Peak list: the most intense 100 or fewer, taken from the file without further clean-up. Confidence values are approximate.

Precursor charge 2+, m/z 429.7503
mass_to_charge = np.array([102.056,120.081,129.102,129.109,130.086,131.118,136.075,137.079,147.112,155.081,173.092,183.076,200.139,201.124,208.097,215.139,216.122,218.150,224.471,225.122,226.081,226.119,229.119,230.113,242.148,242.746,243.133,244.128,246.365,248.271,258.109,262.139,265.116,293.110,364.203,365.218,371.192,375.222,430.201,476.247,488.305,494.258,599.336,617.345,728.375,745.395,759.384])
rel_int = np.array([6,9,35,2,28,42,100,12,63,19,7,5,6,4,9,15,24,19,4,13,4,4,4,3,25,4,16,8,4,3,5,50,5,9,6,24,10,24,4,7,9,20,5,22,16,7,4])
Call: LQEIIDK - 95%
PTMs: none
Molecular formula: C38H67N9O13
Precursor error: +0.2 ppm
Share of listed intensity explained: 51%
Backbone bonds with an ion: 5 of 6
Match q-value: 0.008
Measured neutral mass: 857.486 Da
Peak identities: 102.056: E immonium | 129.102: y1-H2O | 130.086: y1-NH3 | 147.112: y1 | 201.124: int(ID-CO) | 215.139: int(EI-CO) | 225.122: b2-NH3 | 229.119: int(ID) | 230.113: int(QE-CO) | 242.148: b2 | 243.133: int(EI) | 244.128: y2-H2O | 258.109: int(QE) | 262.139: y2 | 364.203: y6-H2O 2+ | 371.192: b3 | 375.222: y3 | 488.305: y4 | 599.336: y5-H2O | 617.345: y5 | 728.375: y6-NH3

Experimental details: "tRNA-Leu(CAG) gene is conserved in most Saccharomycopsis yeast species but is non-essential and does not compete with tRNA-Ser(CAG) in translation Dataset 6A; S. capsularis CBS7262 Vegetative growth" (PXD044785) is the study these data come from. The sample comes from Saccharomycopsis capsularis. Recorded for this sample: strain: CBS7262; material: cells; time: vegetative growth, 3 days; medium: YPD agar. For digestion, trypsin was used. Analysis was carried out on Q Exactive. Where isotope peaks gave a fragment's charge, it was converted to its singly charged m/z.